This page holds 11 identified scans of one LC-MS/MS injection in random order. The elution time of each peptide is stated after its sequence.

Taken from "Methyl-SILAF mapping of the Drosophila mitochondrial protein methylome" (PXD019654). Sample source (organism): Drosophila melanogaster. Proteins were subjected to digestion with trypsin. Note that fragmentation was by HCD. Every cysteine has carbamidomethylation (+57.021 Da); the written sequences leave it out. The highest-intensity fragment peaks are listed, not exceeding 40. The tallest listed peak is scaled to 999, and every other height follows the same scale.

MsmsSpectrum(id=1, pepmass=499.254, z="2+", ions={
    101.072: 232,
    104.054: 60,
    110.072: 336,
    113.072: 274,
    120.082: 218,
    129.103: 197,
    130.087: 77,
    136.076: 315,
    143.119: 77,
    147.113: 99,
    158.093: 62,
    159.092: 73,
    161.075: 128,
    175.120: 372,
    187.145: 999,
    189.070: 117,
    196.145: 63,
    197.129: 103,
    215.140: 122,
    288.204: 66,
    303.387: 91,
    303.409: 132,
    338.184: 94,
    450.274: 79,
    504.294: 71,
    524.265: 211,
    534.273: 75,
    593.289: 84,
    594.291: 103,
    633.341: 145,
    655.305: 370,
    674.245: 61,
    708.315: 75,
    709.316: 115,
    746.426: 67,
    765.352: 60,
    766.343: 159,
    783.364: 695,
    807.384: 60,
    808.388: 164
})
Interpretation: TLQMWYR
Chance of being right: 0.99
Explained peaks:
175.120  y1 +R
338.184  y2 +Y
524.265  y3 +W
655.305  y4 +M
783.364  y5 +Q
215.140  b2 +TL
158.093  y1-NH3
766.343  y5-NH3
197.129  b2-H2O
187.145  a2
101.072  Q immonium
104.054  M immonium
136.076  Y immonium
159.092  W immonium
RT (min): 96.8

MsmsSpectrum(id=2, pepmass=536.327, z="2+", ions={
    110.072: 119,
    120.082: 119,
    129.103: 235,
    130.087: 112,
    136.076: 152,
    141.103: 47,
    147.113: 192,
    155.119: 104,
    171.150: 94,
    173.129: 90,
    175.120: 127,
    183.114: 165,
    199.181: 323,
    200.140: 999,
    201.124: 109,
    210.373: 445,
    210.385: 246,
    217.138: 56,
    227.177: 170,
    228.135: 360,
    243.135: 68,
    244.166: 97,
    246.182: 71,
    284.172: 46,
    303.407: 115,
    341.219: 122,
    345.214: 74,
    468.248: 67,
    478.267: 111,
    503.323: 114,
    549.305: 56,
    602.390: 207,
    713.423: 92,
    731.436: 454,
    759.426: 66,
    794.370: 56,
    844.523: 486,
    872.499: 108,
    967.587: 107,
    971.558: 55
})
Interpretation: NLIEVGSLVK
Chance of being right: 0.99
Explained peaks:
147.113  y1 +K
246.182  y2 +V
503.323  y5 +GSL
602.390  y6 +V
731.436  y7 +E
844.523  y8 +I
228.135  b2 +NL
341.219  b3 +I
129.103  y1-H2O
130.087  y1-NH3
713.423  y7-H2O
200.140  a2
173.129  int(SL-CO)
183.114  int(SL-H2O)
199.181  int(LI-CO)
201.124  int(SL)
227.177  int(LI)
243.135  int(IE)
RT (min): 107.6

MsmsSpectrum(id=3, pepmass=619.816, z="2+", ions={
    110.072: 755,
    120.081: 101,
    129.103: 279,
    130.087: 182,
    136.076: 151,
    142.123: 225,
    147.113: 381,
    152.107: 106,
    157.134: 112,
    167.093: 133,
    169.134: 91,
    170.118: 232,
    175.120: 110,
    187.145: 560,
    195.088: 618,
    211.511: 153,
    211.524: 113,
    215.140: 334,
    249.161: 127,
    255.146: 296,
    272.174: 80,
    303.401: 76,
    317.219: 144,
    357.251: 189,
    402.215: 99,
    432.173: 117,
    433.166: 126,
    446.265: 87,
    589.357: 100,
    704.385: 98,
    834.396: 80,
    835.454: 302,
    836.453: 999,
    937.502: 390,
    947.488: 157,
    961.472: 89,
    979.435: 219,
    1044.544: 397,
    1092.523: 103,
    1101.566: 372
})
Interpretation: HGPLQMEEGIK
Chance of being right: 0.99
Explained peaks:
147.113  y1 +K
317.219  y3 +GI
446.265  y4 +E
947.488  y8
1044.544  y9 +P
1101.566  y10 +G
195.088  b2 +HG
979.435  b9
1092.523  b10 +I
129.103  y1-H2O
130.087  y1-NH3
167.093  a2
110.072  H immonium
RT (min): 72.1

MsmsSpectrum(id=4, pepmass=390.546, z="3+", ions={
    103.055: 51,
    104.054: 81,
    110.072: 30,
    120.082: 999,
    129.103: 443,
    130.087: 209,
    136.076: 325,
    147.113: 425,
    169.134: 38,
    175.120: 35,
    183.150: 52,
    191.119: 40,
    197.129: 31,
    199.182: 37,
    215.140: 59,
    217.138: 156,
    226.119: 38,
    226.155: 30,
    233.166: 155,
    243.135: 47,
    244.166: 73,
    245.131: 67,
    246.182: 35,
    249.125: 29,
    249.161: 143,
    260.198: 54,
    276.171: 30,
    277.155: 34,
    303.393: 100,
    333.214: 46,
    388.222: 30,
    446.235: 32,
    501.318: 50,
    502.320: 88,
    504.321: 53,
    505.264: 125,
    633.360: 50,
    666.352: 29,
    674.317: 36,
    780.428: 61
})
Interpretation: FLEFKGDSVK
Chance of being right: 0.99
Explained peaks:
147.113  y1 +K
246.182  y2 +V
333.214  y3 +S
505.264  y5 +GD
633.360  y6 +K
780.428  y7 +F
129.103  y1-H2O
130.087  y1-NH3
446.235  y8-H2O++
233.166  a2
215.140  int(LE-CO)
243.135  int(LE)
276.171  int(FK)
120.082  F immonium
RT (min): 83.1

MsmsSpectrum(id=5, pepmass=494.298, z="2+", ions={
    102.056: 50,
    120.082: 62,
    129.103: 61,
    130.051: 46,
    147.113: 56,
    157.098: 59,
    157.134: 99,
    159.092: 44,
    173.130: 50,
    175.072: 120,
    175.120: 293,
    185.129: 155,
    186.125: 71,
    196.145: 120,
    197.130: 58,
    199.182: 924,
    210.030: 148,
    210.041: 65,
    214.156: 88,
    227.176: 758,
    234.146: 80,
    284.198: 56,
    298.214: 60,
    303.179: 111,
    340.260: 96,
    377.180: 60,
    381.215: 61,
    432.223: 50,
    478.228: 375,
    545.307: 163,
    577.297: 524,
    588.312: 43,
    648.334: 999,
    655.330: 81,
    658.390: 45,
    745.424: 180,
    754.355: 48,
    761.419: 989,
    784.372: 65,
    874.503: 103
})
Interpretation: LLIAVTSDR
Chance of being right: 0.99
Explained peaks:
175.120  y1 +R
377.180  y3 +SD
478.228  y4 +T
577.297  y5 +V
648.334  y6 +A
761.419  y7 +I
381.215  y7++
874.503  y8 +L
227.176  b2 +LL
340.260  b3 +I
199.182  a2
157.134  int(IA-CO)
185.129  int(IA)
284.198  int(IAV)
298.214  int(LIA)
RT (min): 85.9

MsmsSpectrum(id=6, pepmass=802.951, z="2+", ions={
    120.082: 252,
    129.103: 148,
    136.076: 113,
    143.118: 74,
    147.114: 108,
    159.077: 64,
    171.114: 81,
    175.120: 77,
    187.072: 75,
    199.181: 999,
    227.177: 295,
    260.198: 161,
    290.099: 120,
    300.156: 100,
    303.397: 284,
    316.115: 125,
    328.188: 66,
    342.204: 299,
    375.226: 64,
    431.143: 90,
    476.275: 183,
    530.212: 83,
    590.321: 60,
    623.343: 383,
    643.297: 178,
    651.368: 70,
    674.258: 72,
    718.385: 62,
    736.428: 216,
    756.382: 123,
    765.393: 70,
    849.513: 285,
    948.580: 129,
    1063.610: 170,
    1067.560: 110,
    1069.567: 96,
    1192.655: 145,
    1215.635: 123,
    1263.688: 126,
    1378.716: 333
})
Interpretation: LIDAEDVLIFTDLK
Chance of being right: 0.99
Explained peaks:
147.114  y1 +K
260.198  y2 +L
375.226  y3 +D
476.275  y4 +T
623.343  y5 +F
736.428  y6 +I
849.513  y7 +L
948.580  y8 +V
1063.610  y9 +D
1192.655  y10 +E
1263.688  y11 +A
1378.716  y12 +D
227.177  b2 +LI
342.204  b3 +D
756.382  b7
129.103  y1-H2O
199.181  a2
159.077  int(DA-CO)
187.072  int(DA)
300.156  int(IDA)
316.115  int(DAE)
328.188  int(DVL)
431.143  int(DAED)
120.082  F immonium
RT (min): 139.8

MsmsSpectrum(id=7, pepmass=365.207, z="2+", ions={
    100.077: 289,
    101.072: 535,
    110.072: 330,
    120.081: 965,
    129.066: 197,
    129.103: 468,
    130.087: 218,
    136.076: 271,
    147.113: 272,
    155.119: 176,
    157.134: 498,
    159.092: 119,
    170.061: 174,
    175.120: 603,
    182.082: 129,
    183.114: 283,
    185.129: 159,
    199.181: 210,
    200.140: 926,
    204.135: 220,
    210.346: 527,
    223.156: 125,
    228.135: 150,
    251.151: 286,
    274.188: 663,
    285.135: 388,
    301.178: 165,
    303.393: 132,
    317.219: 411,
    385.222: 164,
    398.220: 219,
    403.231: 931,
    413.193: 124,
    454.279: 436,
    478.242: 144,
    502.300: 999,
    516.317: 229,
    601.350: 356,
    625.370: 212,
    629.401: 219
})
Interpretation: GAHFIGK
Chance of being right: 0.85
Close rivals: GAFHIGK, 0.05
Two adjacent residues could be the other way round.
Explained peaks, assuming the first:
147.113  y1 +K
204.135  y2 +G
317.219  y3 +I
601.350  y5 +HF
301.178  y5++
129.066  b2 +GA
413.193  b4 +HF
129.103  y1-H2O
130.087  y1-NH3
101.072  a2
398.220  int(HFI)
110.072  H immonium
120.081  F immonium
RT (min): 61.6

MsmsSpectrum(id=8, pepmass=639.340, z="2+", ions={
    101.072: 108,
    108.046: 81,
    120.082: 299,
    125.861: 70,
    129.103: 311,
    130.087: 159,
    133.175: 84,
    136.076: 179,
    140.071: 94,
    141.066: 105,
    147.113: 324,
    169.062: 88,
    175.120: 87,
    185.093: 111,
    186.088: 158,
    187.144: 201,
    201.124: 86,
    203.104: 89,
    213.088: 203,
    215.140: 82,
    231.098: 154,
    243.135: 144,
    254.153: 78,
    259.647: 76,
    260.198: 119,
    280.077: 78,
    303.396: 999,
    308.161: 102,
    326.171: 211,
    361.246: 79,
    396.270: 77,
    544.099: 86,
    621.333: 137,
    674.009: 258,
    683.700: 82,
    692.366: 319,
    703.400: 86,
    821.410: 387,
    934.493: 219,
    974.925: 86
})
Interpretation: ETLLEAMELTK
Chance of being right: 0.98
Explained peaks:
147.113  y1 +K
361.246  y3 +LT
621.333  y5 +ME
692.366  y6 +A
821.410  y7 +E
934.493  y8 +L
231.098  b2 +ET
129.103  y1-H2O
130.087  y1-NH3
213.088  b2-H2O
326.171  b3-H2O
203.104  a2
RT (min): 129.5

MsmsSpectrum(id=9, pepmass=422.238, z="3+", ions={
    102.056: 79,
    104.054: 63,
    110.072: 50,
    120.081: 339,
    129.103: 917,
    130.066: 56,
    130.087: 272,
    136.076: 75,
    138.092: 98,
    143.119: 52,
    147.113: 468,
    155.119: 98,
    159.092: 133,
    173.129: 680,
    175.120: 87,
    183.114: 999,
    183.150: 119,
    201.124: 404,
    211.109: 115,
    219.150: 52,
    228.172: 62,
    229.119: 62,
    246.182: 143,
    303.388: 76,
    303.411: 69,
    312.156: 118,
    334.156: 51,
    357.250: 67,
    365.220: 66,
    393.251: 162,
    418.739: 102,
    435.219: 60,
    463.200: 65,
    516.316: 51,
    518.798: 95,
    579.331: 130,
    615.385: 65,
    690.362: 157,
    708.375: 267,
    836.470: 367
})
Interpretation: EVTVKEWFVK
Chance of being right: 0.99
Explained peaks:
147.113  y1 +K
246.182  y2 +V
393.251  y3 +F
579.331  y4 +W
708.375  y5 +E
836.470  y6 +K
418.739  y6++
518.798  y8++ +TV
229.119  b2 +EV
129.103  y1-H2O
130.087  y1-NH3
228.172  y2-H2O
690.362  y5-H2O
211.109  b2-H2O
312.156  b3-H2O
102.056  a1
201.124  a2
334.156  int(WF)
463.200  int(EWF)
120.081  F immonium
159.092  W immonium
RT (min): 100.9

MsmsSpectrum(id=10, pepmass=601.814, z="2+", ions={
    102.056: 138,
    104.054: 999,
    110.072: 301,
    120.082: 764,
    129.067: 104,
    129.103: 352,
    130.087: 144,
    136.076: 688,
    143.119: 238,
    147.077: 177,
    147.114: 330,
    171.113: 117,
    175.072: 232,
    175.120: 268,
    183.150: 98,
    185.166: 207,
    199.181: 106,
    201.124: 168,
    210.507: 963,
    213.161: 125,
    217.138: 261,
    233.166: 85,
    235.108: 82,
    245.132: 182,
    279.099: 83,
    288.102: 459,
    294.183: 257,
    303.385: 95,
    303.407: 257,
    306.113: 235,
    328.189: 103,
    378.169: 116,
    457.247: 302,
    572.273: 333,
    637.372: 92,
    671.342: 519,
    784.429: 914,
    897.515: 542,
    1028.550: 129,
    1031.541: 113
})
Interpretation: SSMLLVDYFK
Chance of being right: 0.99
Explained peaks:
147.114  y1 +K
294.183  y2 +F
457.247  y3 +Y
572.273  y4 +D
671.342  y5 +V
784.429  y6 +L
897.515  y7 +L
1028.550  y8 +M
175.072  b2 +SS
306.113  b3 +M
129.103  y1-H2O
130.087  y1-NH3
288.102  b3-H2O
147.077  a2
185.166  int(LV-CO)
213.161  int(LV)
217.138  int(ML-CO)
245.132  int(ML)
279.099  int(DY)
328.189  int(LVD)
378.169  int(VDY)
104.054  M immonium
120.082  F immonium
136.076  Y immonium
RT (min): 130.9

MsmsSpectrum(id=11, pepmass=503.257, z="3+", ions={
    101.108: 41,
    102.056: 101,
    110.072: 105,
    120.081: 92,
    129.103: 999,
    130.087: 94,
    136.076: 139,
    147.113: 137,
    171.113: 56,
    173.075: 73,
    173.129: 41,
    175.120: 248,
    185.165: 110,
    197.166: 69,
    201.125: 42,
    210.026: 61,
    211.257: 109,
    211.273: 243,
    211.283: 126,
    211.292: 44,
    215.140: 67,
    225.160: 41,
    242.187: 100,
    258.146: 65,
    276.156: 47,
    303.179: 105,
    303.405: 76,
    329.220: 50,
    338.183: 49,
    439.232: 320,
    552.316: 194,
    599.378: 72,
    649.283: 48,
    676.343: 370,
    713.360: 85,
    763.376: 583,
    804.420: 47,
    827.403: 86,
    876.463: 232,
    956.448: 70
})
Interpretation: IVRNDDNELTYR
Chance of being right: 0.99
Explained peaks:
175.120  y1 +R
338.183  y2 +Y
439.232  y3 +T
552.316  y4 +L
713.360  b6
827.403  b7 +N
956.448  b8 +E
185.165  a2
102.056  E immonium
136.076  Y immonium
RT (min): 62.3